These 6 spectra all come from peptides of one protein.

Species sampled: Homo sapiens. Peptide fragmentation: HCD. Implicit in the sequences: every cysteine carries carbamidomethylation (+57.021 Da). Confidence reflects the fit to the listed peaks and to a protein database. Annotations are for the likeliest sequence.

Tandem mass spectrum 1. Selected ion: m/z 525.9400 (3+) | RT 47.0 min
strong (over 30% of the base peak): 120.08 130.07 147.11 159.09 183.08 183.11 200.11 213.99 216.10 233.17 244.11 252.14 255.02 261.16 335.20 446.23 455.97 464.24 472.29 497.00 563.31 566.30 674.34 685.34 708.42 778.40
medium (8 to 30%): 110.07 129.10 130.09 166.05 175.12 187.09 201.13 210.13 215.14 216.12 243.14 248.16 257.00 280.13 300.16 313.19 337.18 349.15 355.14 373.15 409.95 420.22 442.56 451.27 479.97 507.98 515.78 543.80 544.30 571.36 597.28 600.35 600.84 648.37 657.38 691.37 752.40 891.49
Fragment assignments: 147.11 [y1]; 248.16 [y2]; 335.20 [y3]; 464.24 [y4]; 563.31 [y5]; 691.37 [y6]; 778.40 [y7]; 891.49 [y8]; 200.11 [b2]; 313.19 [b3]; 685.34 [b6]; 129.10 [y1-H2O]; 130.09 [y1-NH3]; 446.23 [y4-H2O]; 674.34 [y6-NH3]; 337.18 [y6-H2O^2]; 183.08 [b2-NH3]; 300.16 [int LEG]; 355.14 [int EGW-H2O]; 373.15 [int EGW]
Hits:
1. AQLEGWLSQVQ(deam)STK	high

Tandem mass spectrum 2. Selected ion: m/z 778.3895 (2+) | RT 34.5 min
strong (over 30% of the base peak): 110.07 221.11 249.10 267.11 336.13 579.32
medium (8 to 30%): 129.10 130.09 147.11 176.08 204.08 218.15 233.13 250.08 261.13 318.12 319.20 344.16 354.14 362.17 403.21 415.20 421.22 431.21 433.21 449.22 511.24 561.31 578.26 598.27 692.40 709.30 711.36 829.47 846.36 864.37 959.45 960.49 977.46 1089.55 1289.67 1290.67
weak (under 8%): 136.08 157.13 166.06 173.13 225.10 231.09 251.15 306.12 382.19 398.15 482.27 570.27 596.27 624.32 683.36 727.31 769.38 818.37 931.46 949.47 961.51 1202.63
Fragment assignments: 147.11 [y1]; 218.15 [y2]; 319.20 [y3]; 482.27 [y4]; 579.32 [y5]; 692.40 [y6]; 1089.55 [y9]; 1202.63 [y10]; 1289.67 [y11]; 267.11 [b2]; 354.14 [b3]; 596.27 [b5]; 727.31 [b6]; 864.37 [b7]; 977.46 [b8]; 129.10 [y1-H2O]; 130.09 [y1-NH3]; 561.31 [y5-H2O]; 249.10 [b2-H2O]; 336.13 [b3-H2O]; 449.22 [b4-H2O]; 578.26 [b5-H2O]; 709.30 [b6-H2O]; 846.36 [b7-H2O]; 959.45 [b8-H2O]; 949.47 [a8]; 769.38 [prec-H2O^2]; 225.10 [int HS]; 233.13 [int PY-CO]; 251.15 [int HL]; 261.13 [int PY]; 344.16 [int PYT-H2O]; 362.17 [int PYT]; 382.19 [int MHL]; 398.15 [int EMH]; 433.21 [int PYTA]; 511.24 [int IEMH]; 110.07 [H immonium]; 136.08 [Y immonium]; 1290.67 [y11 isotope]
Hits:
1. EHSIEMHLPYTAK	very high

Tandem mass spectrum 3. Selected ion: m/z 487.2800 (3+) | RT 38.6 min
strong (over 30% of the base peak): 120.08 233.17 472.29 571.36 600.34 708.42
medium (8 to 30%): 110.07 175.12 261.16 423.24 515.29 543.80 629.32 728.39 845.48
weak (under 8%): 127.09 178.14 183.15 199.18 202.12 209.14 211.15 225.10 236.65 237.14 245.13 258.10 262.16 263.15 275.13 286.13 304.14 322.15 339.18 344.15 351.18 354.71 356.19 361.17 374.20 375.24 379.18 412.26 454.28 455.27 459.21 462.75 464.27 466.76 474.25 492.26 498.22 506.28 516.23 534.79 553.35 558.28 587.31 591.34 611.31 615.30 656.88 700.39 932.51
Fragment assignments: 175.12 [y1]; 262.16 [y2]; 375.24 [y3]; 472.29 [y4]; 236.65 [y4^2]; 571.36 [y5]; 708.42 [y6]; 354.71 [y6^2]; 845.48 [y7]; 423.24 [y7^2]; 932.51 [y8]; 466.76 [y8^2]; 515.29 [y9^2]; 543.80 [y10^2]; 600.34 [y11^2]; 656.88 [y12^2]; 261.16 [b2]; 245.13 [y2-NH3]; 454.28 [y4-H2O]; 455.27 [y4-NH3]; 553.35 [y5-H2O]; 506.28 [y9-H2O^2]; 534.79 [y10-H2O^2]; 591.34 [y11-H2O^2]; 233.17 [a2]; 183.15 [int PL-CO]; 209.14 [int HV-CO]; 211.15 [int PL]; 225.10 [int SH]; 237.14 [int HV]; 275.13 [int HH]; 304.14 [int PSH-H2O]; 322.15 [int PSH]; 374.20 [int HHV]; 379.18 [int GPSH]; 459.21 [int PSHH]; 558.28 [int PSHHV]; 110.07 [H immonium]; 120.08 [F immonium]
Hits:
1. FILGPSHHVPLSR	very high

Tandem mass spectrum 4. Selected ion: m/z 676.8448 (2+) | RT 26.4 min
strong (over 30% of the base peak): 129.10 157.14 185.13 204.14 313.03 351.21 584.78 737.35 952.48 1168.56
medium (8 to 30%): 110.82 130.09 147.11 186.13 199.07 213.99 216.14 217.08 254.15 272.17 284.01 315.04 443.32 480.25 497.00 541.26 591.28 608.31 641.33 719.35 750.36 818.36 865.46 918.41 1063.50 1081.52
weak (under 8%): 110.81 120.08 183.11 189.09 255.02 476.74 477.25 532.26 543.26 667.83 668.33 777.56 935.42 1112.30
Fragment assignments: 147.11 [y1]; 204.14 [y2]; 351.21 [y3]; 480.25 [y4]; 608.31 [y5]; 737.35 [y6]; 865.46 [y7]; 952.48 [y8]; 476.74 [y8^2]; 1081.52 [y9]; 541.26 [y9^2]; 1168.56 [y10]; 584.78 [y10^2]; 641.33 [y11^2]; 185.13 [b2]; 272.17 [b3]; 129.10 [y1-H2O]; 130.09 [y1-NH3]; 186.13 [y2-H2O]; 591.28 [y5-NH3]; 719.35 [y6-H2O]; 1063.50 [y9-H2O]; 532.26 [y9-H2O^2]; 254.15 [b3-H2O]; 157.14 [a2]; 667.83 [prec-H2O^2]; 668.33 [prec-NH3^2]; 189.09 [int SE-CO]; 199.07 [int SE-H2O]; 216.14 [int SK]; 217.08 [int SE]; 120.08 [F immonium]
Hits:
1. ALSESKEQEFGK	very high

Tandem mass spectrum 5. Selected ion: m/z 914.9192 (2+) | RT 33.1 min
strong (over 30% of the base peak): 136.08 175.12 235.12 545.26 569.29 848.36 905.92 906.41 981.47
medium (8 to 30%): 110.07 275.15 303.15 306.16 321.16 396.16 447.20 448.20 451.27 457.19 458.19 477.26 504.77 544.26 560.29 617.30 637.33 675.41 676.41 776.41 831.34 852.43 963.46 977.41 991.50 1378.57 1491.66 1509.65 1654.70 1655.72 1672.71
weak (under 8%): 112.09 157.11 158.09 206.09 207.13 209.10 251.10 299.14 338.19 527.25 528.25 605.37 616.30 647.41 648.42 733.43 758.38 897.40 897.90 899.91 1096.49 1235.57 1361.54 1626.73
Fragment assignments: 175.12 [y1]; 338.19 [y2]; 451.27 [y3]; 637.33 [y5]; 852.43 [y7]; 981.47 [y8]; 1096.49 [y9]; 1509.65 [y12]; 1672.71 [y13]; 848.36 [b6]; 977.41 [b7]; 1378.57 [b11]; 1491.66 [b12]; 1654.70 [b13]; 157.11 [y1-H2O]; 158.09 [y1-NH3]; 321.16 [y2-NH3]; 963.46 [y8-H2O]; 1655.72 [y13-NH3]; 303.15 [b2-NH3]; 831.34 [b6-NH3]; 1361.54 [b11-NH3]; 1626.73 [a13]; 905.92 [prec-H2O^2]; 906.41 [prec-NH3^2]; 251.10 [int YS]; 112.09 [R-NH3 immonium]; 136.08 [Y immonium]
Hits:
1. RYSYYDESQGEIYR	very high

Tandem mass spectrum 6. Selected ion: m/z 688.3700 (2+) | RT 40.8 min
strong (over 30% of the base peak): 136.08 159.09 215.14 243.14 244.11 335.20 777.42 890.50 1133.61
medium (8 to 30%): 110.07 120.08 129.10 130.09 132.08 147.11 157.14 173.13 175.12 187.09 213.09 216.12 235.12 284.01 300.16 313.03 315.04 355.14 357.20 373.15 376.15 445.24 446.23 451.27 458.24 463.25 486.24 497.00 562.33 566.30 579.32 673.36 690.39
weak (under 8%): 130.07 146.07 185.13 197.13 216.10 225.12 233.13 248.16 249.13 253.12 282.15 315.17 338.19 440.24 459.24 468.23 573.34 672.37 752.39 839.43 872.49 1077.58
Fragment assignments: 147.11 [y1]; 248.16 [y2]; 335.20 [y3]; 463.25 [y4]; 562.33 [y5]; 690.39 [y6]; 777.42 [y7]; 890.50 [y8]; 1133.61 [y10]; 243.14 [b2]; 300.16 [b3]; 486.24 [b4]; 129.10 [y1-H2O]; 130.09 [y1-NH3]; 445.24 [y4-H2O]; 446.23 [y4-NH3]; 673.36 [y6-NH3]; 872.49 [y8-H2O]; 225.12 [b2-H2O]; 282.15 [b3-H2O]; 468.23 [b4-H2O]; 215.14 [a2]; 458.24 [a4]; 216.10 [int SQ]; 216.12 [int GW-CO]; 244.11 [int GW]; 315.17 [int SQV]; 355.14 [int EGW-H2O]; 357.20 [int GWL]; 373.15 [int EGW]; 159.09 [W immonium]
Hits:
1. LEGWLSQVQSTK	very high

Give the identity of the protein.
Protein MEMO1 (MEMO1, Q9Y316).

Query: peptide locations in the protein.
AQLEGWLSQVQSTK (26-39), LEGWLSQVQSTK (28-39), FILGPSHHVPLSR (75-87), EHSIEMHLPYTAK (130-142), ALSESKEQEFGK (160-171), RYSYYDESQGEIYR (198-211).

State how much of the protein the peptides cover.
22% of the sequence (66 out of 297 residues).